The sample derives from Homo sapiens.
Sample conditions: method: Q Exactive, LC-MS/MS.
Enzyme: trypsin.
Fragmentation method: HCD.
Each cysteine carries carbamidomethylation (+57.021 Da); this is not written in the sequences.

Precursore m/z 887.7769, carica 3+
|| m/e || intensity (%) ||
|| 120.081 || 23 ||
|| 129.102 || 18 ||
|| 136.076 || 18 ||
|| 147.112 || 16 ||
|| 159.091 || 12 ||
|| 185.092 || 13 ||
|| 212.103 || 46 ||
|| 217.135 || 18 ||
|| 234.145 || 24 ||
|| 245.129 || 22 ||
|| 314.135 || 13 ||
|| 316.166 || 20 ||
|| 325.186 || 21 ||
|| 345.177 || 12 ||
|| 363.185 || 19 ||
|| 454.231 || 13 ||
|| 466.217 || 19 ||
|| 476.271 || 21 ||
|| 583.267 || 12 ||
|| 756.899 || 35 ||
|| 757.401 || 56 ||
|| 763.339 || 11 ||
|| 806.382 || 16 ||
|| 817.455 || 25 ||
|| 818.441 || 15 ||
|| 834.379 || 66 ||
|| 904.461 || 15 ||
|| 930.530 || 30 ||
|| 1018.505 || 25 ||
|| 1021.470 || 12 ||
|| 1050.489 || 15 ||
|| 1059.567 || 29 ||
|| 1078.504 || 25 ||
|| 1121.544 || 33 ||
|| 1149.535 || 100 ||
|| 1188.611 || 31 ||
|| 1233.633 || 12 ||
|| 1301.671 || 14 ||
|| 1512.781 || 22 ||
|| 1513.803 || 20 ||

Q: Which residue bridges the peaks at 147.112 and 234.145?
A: The gap comes to 87.033. The residue that fits is serine (S), residue mass 87.032.

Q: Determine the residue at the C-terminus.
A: That is lysine (K).

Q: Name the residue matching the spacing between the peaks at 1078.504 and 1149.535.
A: The peaks are 71.031 apart, matching alanine (A) with residue mass 71.037.

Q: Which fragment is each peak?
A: b11 1149.535 | b8 834.379 | y13^2+ isotope 757.401 | int(PN) 212.103 | y13^2+ 756.899 | a11 1121.544 | y10 1188.611 | y8 930.530 | y9 1059.567 | b10 1078.504 | y2 234.145 | imm F 120.081 | y13 1512.781 | int(PF) 245.129 | y4 476.271 | int(PNL) 325.186 | int(APF) 316.166 | b9^2+ 466.217 | y3 363.185 | int(PF-CO) 217.135 | y1-H2O 129.102 | y1 147.112 | a8 806.382 | int(PNLE) 454.231 | y3-H2O 345.177 | b7 763.339

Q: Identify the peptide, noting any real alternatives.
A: MTRDTGTAPFAPNLEEINNILESK (99%)

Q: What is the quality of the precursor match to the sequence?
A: Theoretical m/z 887.7778; mass error -1.0 ppm.

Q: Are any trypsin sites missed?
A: 1 (after R3).

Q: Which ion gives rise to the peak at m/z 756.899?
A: m/z 756.899 = y13^2+; the last 13 residues (PNLEEINNILESK), charge 2+.

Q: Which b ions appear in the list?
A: b7, b8, b9, b10 and b11.